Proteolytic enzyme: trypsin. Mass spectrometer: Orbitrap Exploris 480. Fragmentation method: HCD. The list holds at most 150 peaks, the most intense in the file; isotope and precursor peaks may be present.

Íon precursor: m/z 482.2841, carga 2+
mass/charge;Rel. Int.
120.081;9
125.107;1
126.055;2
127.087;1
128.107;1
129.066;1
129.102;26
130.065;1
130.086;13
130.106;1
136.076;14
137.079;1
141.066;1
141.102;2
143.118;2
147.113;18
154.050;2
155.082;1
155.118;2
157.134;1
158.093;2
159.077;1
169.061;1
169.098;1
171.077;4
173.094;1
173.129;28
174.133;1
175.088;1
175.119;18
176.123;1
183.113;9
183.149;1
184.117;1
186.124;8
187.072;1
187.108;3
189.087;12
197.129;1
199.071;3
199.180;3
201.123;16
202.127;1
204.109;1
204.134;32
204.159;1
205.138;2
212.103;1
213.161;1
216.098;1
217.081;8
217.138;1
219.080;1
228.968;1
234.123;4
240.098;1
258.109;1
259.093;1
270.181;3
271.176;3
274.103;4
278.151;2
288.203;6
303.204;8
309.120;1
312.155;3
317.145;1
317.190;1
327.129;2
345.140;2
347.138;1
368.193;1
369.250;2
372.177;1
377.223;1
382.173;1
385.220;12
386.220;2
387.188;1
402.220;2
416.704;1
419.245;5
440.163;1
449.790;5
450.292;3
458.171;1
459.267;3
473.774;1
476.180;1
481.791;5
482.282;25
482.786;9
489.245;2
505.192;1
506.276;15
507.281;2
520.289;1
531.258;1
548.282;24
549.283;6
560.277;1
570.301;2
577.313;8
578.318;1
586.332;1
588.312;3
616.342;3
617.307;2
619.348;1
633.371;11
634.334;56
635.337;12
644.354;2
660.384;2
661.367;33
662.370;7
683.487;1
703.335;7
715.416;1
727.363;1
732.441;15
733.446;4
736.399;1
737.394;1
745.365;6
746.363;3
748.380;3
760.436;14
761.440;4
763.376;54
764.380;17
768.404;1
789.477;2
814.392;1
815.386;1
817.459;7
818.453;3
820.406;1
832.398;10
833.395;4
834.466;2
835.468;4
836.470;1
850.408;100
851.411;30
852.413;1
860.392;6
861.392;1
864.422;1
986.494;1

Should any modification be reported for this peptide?
The answer is no.

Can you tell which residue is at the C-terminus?
Lysine, i.e. K.

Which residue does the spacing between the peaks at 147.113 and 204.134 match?
They sit 57.021 apart, and that matches glycine (G) (residue mass 57.021).

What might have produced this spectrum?
KTFNGIVGK
Probability: 0.99
Runners-up: none close

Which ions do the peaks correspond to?
120.081 imm(F); 129.102 y1-H2O; 130.086 y1-NH3; 130.106 y1-H2O iso1; 147.113 y1; 186.124 y2-H2O; 187.108 y2-NH3; 204.134 y2; 205.138 y2 iso1; 270.181 internal GIV; 303.204 y3; 473.774 parent-NH3^2; 482.282 parent^2; 482.786 parent^2 iso1; 520.289 a5; 531.258 b5-NH3; 548.282 b5; 549.283 b5 iso1; 633.371 a6; 661.367 b6; 662.370 b6 iso1; 732.441 a7; 733.446 a7 iso1; 760.436 b7; 761.440 b7 iso1; 817.459 b8; 835.468 y8; 836.470 y8 iso1
Likely interfering peptide: ISEGASMIR, 2+, precursor 482.25. Ions: 175.119 y1; 201.123 b2; 288.203 y2; 387.188 b4; 419.245 y3; 506.276 y4; 577.313 y5; 634.334 y6; 763.376 y7; 850.408 y8